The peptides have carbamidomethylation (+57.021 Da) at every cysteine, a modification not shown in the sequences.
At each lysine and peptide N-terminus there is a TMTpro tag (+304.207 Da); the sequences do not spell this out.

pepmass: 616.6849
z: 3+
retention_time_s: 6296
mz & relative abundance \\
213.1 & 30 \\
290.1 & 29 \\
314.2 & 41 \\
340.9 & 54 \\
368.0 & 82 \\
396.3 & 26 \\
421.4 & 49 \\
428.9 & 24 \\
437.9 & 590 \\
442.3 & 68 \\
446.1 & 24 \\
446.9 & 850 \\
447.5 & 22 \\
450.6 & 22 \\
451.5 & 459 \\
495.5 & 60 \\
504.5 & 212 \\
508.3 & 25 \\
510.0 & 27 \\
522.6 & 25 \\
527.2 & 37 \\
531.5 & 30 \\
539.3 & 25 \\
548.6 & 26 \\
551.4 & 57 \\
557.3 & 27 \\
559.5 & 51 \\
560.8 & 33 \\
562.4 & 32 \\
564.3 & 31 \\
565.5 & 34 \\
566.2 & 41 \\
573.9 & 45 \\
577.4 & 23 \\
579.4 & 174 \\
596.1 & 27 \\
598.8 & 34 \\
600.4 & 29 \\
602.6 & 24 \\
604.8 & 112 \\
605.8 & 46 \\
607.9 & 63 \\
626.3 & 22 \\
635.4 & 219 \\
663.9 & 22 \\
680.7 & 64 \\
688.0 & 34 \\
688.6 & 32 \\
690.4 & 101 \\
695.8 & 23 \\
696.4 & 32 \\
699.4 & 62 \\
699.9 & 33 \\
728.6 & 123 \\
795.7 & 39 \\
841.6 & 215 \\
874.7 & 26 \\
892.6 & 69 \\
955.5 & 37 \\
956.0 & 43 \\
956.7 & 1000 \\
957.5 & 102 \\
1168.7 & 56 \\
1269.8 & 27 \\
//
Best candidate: LFYLDPDTQK
P(correct): 0.99
Elemental formula: C74[13C]14H136N14[15N]4O24
Calculated monoisotopic mass: 1847.0326 Da
Precursor error: +0.1 ppm
Explained intensity: 71%
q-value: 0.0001
From protein: Dedicator of cytokinesis protein 9 (Dock9, Q8BIK4)
Location: 349-358
Organism: Mus musculus
Neutral mass: 1847.033 Da
Order not fixed by the main ion series: L1-F2
Peak assignments: b5+ 956.7, y5++ 446.9, y5-H2O++ 437.9, y1+ 451.5, b8++ 635.4, b4+ 841.6, y6++ 504.5, y2+ 579.4, b3+ 728.6, b5+ 13C 957.5, b9-H2O++ 690.4, y5+ 892.6, b7+ 1168.7, y3++ 340.9, y4+ 795.7, b2+ 565.5, y7++ 560.8, b8+ 1269.8

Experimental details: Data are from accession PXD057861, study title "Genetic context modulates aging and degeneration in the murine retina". Sample source (organism): Mus musculus. Conditions of this sample: material: retina; mixed conditions: nine mouse strains at 4, 12 and 18 months, both sexes, plus pooled carrier channel. Proteolysis: trypsin. Recorded with CID fragmentation (instrument: Orbitrap Eclipse). Fragments were measured at unit resolution, so match them within 0.5 m/z.